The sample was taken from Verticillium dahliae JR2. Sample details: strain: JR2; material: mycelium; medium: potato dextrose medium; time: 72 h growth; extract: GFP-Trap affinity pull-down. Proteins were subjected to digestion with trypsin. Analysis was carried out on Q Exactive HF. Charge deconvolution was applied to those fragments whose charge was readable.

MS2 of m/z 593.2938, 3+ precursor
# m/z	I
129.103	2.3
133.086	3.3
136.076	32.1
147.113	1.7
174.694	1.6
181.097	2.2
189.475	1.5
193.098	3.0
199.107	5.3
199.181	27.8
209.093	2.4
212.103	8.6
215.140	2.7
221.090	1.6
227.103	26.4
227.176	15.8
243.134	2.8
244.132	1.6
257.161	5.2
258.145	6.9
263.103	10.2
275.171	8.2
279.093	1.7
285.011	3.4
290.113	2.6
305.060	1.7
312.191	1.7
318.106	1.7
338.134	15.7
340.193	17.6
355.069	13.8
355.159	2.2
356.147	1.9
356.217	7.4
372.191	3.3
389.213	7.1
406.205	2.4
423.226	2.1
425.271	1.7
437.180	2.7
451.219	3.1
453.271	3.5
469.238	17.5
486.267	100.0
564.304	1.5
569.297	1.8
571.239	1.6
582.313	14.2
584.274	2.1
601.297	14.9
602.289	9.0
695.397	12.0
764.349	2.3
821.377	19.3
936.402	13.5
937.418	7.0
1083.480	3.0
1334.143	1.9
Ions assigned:
- 129.103: y1-H2O
- 136.076: Y immonium
- 147.113: y1
- 193.098: internal-GY-CO
- 199.107: internal-EP-CO
- 199.181: a2
- 209.093: internal-EP-H2O
- 212.103: internal-PN
- 215.140: internal-IE-CO
- 221.090: internal-GY
- 227.103: internal-EP
- 227.176: b2
- 243.134: internal-IE
- 257.161: y2-H2O
- 258.145: y2-NH3
- 263.103: internal-FD
- 275.171: y2
- 338.134: internal-EPE-H2O
- 356.147: internal-EPE
- 356.217: b3
- 372.191: y3-NH3
- 389.213: y3
- 453.271: b4
- 469.238: y4-NH3
- 486.267: y4
- 564.304: b5-H2O
- 582.313: b5
- 584.274: y5-NH3
- 601.297: y5
- 695.397: b6
- 764.349: y6
- 821.377: y7
- 936.402: y8
- 1083.480: y9
Hits: {"LIEPELFDGYDPNQK": "99%"}
Chemical formula: C81H120N18O27
Calculated monoisotopic mass: 1776.8570 Da
Intensity explained: 82%
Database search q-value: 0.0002